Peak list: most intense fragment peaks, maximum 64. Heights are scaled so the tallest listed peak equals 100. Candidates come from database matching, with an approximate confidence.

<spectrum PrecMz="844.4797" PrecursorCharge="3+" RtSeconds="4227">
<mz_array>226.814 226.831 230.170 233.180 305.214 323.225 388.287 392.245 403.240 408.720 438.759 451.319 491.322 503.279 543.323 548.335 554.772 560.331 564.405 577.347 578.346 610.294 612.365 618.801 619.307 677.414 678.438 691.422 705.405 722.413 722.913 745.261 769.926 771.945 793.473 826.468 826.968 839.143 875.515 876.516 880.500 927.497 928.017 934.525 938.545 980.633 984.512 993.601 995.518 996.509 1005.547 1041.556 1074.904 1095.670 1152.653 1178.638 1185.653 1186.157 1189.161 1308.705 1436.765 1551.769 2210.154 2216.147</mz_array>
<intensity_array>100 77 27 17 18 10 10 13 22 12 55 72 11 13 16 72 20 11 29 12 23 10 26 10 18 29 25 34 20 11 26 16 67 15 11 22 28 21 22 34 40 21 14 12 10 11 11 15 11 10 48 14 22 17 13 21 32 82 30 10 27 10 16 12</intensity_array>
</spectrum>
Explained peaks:
305.214 cleaved tag
392.245 b1
451.319 y1
548.335 b5^2
564.405 y2
612.365 b7^2
678.438 y3
705.405 b8^2
769.926 b9^2
793.473 y4
826.468 b10^2
826.968 b10^2 13C
880.500 y5
927.497 b12^2
980.633 b4
984.512 b13^2
993.601 y6
1095.670 b5
1308.705 y8
1436.765 y10
Matches: {"[TMTpro]-SGK[TMTpro]VDGAWELSDNLK[TMTpro]": "confident"}
Modifications: a TMTpro tag on the N-terminus, a TMTpro tag on K3 and a TMTpro tag on K15
Calculated monoisotopic mass: 2530.4213 Da
Precursor mass error: -1.6 ppm
Intensity explained: 35%
Backbone bonds with an ion: 11 of 14
Precursor neutral mass: 2530.417 Da
Order not shown by the fragments: G2-V4, G6-A7

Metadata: The digesting enzyme was trypsin. The spectra were recorded on Orbitrap Fusion Lumos.